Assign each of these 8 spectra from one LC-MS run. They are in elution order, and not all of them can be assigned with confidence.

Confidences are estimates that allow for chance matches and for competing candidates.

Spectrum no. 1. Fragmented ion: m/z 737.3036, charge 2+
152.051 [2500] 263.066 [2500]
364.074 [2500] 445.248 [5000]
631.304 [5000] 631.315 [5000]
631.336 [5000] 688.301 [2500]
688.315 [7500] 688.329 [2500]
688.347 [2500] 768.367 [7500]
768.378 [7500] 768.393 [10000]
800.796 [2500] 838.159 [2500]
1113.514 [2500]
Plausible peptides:
* DM(+15.99)YS(+79.97)IHGEQAAR, 65%
* DM(+15.99)Y(+79.97)SIHGEQAAR, 25%
From protein: Protein kinase domain-containing protein (CHLRE_03g168150v5, A0A2K3DWW9) | Protein's organism: Chlamydomonas reinhardtii
Matched peaks for the first candidate: 263.066 b2 | 445.248 y4 | 631.315 y6 | 688.301 parent-H3PO4^2 | 768.378 y7

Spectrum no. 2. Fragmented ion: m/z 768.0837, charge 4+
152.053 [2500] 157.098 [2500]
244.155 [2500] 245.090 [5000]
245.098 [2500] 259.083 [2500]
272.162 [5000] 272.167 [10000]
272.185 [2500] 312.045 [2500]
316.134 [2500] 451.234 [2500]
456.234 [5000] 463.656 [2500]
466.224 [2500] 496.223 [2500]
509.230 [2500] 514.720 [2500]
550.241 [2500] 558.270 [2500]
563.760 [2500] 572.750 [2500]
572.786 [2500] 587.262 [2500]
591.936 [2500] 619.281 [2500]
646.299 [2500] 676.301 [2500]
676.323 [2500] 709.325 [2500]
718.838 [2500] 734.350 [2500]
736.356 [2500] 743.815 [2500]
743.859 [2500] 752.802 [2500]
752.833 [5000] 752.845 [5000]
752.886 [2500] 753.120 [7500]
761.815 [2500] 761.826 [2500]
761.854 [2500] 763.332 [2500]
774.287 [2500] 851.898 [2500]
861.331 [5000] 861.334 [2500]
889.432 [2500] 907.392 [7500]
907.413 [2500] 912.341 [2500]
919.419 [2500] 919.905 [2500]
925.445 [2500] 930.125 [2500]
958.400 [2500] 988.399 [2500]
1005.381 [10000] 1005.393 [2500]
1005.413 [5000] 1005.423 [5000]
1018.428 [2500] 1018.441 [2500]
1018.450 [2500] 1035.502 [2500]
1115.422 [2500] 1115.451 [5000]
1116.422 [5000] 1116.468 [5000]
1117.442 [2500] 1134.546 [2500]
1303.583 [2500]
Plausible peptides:
* RDDTVM(+15.99)SHSVFGSSPM(+15.99)AVQGSSGYDS(+79.97)PR, 90%
Precursor error: +13.5 ppm | Share of listed intensity explained: 31% | Cleavages seen: 9 of 27 | From protein: Pyruvate kinase (CHLRE_06g280950v5, A0A2K3DPM5) | Protein's organism: Chlamydomonas reinhardtii
Matched peaks: 272.167 y2 | 563.760 b10-H2O^2 | 572.750 b10^2 | 619.281 y5-H3PO4 | 646.299 b11^2 | 676.301 y6-H3PO4 | 709.325 b13-H2O^2 | 752.833 b14-H2O^2 | 761.826 b14^2 | 763.332 y7-H3PO4 | 774.287 y6 | 861.331 y7 | 861.334 y16^2 | 907.392 y9-H3PO4 | 958.400 b8 | 1005.381 y9 | 1115.422 y10-H2O | 1116.468 y21-NH3^2

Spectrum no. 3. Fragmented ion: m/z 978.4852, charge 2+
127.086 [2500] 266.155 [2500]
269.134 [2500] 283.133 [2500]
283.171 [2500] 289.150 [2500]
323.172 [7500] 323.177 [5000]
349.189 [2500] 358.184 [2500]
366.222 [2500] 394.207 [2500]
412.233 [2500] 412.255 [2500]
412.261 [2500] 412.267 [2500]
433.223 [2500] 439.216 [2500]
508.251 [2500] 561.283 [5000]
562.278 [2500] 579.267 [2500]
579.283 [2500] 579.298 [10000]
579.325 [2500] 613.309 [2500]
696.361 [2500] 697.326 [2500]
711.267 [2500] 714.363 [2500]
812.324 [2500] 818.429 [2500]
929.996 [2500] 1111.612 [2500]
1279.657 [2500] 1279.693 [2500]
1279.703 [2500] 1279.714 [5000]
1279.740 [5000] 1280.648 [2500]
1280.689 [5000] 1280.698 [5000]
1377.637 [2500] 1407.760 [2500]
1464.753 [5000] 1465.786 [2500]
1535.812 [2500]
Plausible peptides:
* GPPAAGGAPAAAAALTPTGS(+79.97)GGR, 35%
* GPPAAGGAPAAAAALT(+79.97)PTGSGGR, 30%
* GPPAAGGAPAAAAALTPT(+79.97)GSGGR, 20%
From protein: RRM domain-containing protein (CHLRE_02g084750v5, A0A2K3E0V2) | Protein's organism: Chlamydomonas reinhardtii
Matched peaks for the first candidate: 127.086 a2 | 323.172 b4 | 358.184 y4-H3PO4 | 394.207 b5 | 433.223 b6-H2O | 508.251 b7 | 561.283 b8-H2O | 579.283 b8 | 613.309 y7-H3PO4 | 714.363 y8-H3PO4 | 812.324 y8 | 818.429 b11 | 1279.693 y15-H3PO4 | 1377.637 y15 | 1407.760 y17-H3PO4 | 1464.753 y18-H3PO4 | 1535.812 y19-H3PO4

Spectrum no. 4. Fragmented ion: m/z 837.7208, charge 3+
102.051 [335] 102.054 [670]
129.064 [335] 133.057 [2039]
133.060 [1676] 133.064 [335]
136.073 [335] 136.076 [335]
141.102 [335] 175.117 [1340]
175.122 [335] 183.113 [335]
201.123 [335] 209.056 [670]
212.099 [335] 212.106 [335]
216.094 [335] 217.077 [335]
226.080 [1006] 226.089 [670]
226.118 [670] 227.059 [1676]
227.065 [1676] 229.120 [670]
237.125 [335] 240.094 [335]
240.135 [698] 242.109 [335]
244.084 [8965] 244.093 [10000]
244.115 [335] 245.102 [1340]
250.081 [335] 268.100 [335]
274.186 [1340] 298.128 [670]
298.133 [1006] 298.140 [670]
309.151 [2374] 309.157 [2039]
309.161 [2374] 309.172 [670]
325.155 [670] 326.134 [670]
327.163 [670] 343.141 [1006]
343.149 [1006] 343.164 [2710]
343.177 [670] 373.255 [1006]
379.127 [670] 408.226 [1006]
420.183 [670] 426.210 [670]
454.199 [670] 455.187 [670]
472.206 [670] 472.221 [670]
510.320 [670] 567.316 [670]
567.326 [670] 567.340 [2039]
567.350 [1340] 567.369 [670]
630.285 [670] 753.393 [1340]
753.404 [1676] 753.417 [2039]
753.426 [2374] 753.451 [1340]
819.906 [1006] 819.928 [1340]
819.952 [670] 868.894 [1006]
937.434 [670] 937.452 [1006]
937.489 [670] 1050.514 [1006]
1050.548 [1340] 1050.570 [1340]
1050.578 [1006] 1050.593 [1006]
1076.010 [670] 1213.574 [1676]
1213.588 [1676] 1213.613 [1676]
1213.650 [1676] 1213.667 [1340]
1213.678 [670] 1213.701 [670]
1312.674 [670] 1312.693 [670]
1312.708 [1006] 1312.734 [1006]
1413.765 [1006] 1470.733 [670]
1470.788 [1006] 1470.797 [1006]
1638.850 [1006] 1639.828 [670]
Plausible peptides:
* DQVESSEPAGTVYLS(+79.97)DGEGHVVR, 99%
Precursor error: +17.6 ppm | Share of listed intensity explained: 34% | Cleavages seen: 10 of 22 | From protein: Uncharacterized protein (CHLRE_01g004400v5, A8JG05) | Protein's organism: Chlamydomonas reinhardtii
Matched peaks: 102.054 imm. E | 136.076 imm. Y | 175.117 y1 | 216.094 a2 | 226.080 b2-H2O | 226.118 internal PAG | 227.065 b2-NH3 | 244.093 b2 | 274.186 y2 | 298.140 internal EPA | 325.155 b3-H2O | 326.134 b3-NH3 | 343.164 b3 | 373.255 y3 | 426.210 y8-NH3^2 | 454.199 b4-H2O | 472.206 b4 | 510.320 y4 | 567.340 y5 | 753.404 y7 | 819.906 y16-H3PO4^2 | 868.894 y16^2 | 937.452 y9-H3PO4 | 1050.548 y10-H3PO4 | 1213.588 y11-H3PO4 | 1312.674 y12-H3PO4 | 1470.733 y14-H3PO4 | 1638.850 y16-H3PO4

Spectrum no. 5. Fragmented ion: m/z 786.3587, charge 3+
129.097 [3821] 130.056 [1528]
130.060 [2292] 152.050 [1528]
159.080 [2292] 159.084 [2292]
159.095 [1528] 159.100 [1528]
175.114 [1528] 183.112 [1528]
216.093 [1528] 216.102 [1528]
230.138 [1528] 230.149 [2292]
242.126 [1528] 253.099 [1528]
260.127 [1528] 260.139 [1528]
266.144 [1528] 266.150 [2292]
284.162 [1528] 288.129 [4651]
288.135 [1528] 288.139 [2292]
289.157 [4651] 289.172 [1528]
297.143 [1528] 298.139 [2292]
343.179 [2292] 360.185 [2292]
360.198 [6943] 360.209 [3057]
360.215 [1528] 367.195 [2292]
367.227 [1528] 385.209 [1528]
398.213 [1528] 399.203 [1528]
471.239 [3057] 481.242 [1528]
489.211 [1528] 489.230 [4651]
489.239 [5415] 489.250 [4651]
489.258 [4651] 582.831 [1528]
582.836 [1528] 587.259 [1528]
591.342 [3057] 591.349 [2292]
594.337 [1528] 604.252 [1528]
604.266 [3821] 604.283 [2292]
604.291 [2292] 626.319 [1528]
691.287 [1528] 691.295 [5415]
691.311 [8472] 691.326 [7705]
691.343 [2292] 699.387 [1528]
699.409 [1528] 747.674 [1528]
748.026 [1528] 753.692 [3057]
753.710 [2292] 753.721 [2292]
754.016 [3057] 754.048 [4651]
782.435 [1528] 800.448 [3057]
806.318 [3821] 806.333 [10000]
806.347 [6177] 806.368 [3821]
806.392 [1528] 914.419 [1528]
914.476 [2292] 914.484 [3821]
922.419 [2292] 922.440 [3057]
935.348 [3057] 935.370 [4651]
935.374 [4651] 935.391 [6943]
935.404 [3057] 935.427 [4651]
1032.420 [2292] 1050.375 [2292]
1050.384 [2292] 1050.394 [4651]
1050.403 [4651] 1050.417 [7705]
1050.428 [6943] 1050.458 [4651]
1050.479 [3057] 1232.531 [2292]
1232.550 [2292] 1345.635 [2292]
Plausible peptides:
* WTKPSVTNIS(+79.97)LDEDSDEAGGR, 85%
* WTKPSVT(+79.97)NISLDEDSDEAGGR, 10%
Precursor error: +13.7 ppm | Share of listed intensity explained: 24% | Cleavages seen: 11 of 20
Matched peaks for the first candidate: 159.095 imm. W | 260.139 a2 | 266.150 internal PSV-H2O | 284.162 internal PSV | 288.135 b2 | 289.157 y3 | 360.198 y4 | 385.209 internal PSVT | 398.213 b3-H2O | 399.203 b3-NH3 | 471.239 y5-H2O | 489.239 y5 | 604.266 y6 | 691.295 y7 | 699.387 b6 | 753.692 parent-H3PO4^3 | 806.333 y8 | 914.476 b8 | 922.419 y18-H3PO4^2 | 935.370 y9 | 1050.394 y10

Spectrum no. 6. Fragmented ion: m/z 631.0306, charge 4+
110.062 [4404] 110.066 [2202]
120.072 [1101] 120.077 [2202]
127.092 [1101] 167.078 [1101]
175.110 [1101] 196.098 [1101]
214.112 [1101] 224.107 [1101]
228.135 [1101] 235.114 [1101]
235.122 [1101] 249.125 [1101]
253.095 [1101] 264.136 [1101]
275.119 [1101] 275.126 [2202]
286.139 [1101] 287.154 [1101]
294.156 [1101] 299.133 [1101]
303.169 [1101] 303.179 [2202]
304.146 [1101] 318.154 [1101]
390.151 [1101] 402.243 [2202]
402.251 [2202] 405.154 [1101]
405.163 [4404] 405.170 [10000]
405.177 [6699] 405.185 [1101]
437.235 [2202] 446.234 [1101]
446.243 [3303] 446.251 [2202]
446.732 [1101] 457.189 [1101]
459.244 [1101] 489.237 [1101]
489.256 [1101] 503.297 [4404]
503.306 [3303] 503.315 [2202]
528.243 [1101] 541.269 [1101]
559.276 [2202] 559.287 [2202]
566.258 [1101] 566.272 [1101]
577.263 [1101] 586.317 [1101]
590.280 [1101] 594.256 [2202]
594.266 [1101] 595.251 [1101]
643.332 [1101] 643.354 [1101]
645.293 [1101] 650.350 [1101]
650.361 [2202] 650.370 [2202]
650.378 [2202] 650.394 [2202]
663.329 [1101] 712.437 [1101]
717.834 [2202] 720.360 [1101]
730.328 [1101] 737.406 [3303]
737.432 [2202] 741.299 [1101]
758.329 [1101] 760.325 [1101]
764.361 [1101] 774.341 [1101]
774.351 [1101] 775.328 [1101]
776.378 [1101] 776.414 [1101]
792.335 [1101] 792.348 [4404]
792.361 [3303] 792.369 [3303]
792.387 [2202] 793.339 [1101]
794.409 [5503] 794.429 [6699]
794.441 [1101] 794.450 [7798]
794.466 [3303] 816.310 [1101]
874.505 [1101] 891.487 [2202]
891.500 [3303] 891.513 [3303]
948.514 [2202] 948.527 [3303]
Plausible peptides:
* TPHHDGFPS(+79.97)PVGS(+79.97)PGPGSFTVQR, 50%
* T(+79.97)PHHDGFPS(+79.97)PVGSPGPGSFTVQR, 20%
* T(+79.97)PHHDGFPSPVGS(+79.97)PGPGSFTVQR, 20%
Matched peaks for the first candidate: 303.179 y2 | 318.154 b3-H2O | 402.243 y3 | 437.235 y8-H2O^2 | 446.234 y8^2 | 446.732 y8^2+i | 503.297 y4 | 528.243 b10-H3PO4^2 | 650.361 y5 | 720.360 y6-NH3 | 737.406 y6 | 774.341 b7-H2O | 776.414 y7-H2O | 792.348 b7 | 794.409 y7

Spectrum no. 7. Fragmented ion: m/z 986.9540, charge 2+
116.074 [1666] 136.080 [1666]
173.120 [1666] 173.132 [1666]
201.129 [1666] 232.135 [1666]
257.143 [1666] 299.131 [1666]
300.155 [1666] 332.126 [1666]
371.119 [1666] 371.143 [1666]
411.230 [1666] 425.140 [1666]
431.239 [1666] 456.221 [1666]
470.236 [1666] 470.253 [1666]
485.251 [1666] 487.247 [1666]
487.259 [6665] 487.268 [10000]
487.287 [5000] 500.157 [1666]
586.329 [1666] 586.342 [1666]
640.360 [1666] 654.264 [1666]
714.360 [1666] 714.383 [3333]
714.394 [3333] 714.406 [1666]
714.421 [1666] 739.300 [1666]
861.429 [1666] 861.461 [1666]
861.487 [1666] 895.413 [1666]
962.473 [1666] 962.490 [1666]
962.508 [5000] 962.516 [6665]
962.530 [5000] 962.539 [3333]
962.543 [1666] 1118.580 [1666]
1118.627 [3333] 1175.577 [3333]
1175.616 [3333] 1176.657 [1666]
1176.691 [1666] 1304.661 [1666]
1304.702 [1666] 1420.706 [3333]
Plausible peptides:
* S(+79.97)LGSEDEGGVTFGAVGPTGR, 50%
* SLGS(+79.97)EDEGGVTFGAVGPTGR, 40%
From protein: Uncharacterized protein (CHLRE_02g086600v5, A8I8N5) | Protein's organism: Chlamydomonas reinhardtii
Matched peaks for the first candidate: 425.140 b4 | 470.236 y5-NH3 | 487.259 y5 | 586.329 y6 | 714.394 y8 | 861.461 y9 | 962.508 y10 | 1118.580 y12 | 1175.616 y13 | 1304.661 y14

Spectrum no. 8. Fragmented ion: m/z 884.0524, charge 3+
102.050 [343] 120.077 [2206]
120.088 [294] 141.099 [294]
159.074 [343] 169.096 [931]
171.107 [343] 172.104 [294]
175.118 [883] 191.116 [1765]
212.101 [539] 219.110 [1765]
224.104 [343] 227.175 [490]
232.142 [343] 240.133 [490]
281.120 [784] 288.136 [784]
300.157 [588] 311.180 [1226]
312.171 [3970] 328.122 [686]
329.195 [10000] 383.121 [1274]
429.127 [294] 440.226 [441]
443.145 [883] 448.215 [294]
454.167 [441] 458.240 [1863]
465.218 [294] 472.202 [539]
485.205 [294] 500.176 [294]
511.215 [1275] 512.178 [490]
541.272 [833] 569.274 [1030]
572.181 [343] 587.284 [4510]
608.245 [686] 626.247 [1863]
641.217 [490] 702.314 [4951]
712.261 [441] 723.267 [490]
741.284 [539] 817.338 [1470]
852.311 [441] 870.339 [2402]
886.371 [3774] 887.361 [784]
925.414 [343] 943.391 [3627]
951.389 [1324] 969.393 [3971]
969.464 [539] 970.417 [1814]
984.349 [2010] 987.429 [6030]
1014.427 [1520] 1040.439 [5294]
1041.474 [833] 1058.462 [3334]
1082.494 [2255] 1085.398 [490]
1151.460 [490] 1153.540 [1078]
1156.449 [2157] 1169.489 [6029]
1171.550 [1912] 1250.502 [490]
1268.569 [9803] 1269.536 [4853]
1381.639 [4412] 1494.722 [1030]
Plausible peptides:
* LGEPGSGPDDDEVLLATS(+79.97)DDEEPGR, 98%
Precursor error: +14.6 ppm | Share of listed intensity explained: 62% | Cleavages seen: 16 of 24 | From protein: Uncharacterized protein (CHLRE_12g484150v5, A0A2K3D1N3) | Protein's organism: Chlamydomonas reinhardtii
Matched peaks: 175.118 y1 | 232.142 y2 | 300.157 b3 | 312.171 y3-NH3 | 329.195 y3 | 440.226 y4-H2O | 443.145 internal PDDD | 458.240 y4 | 541.272 b6 | 569.274 y5-H2O | 587.284 y5 | 626.247 y11-H2O^2 | 702.314 y6 | 817.338 y7 | 886.371 y8-H3PO4 | 925.414 b10 | 969.393 y17-H2O^2 | 984.349 y8 | 987.429 y9-H3PO4 | 1040.439 b11 | 1058.462 y10-H3PO4 | 1085.398 y9 | 1151.460 b12-H2O | 1156.449 y10 | 1169.489 b12 | 1171.550 y11-H3PO4 | 1250.502 b13-H2O | 1269.536 y11 | 1381.639 b14 | 1494.722 b15

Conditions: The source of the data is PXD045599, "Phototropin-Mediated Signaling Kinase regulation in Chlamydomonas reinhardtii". Species sampled: Chlamydomonas reinhardtii. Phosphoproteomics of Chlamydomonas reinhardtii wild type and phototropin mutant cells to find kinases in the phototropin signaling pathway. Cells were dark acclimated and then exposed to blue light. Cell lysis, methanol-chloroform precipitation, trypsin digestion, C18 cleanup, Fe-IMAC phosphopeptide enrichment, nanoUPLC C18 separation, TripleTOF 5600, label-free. Enzyme used for proteolysis: trypsin. Instrument of acquisition: TripleTOF 5600.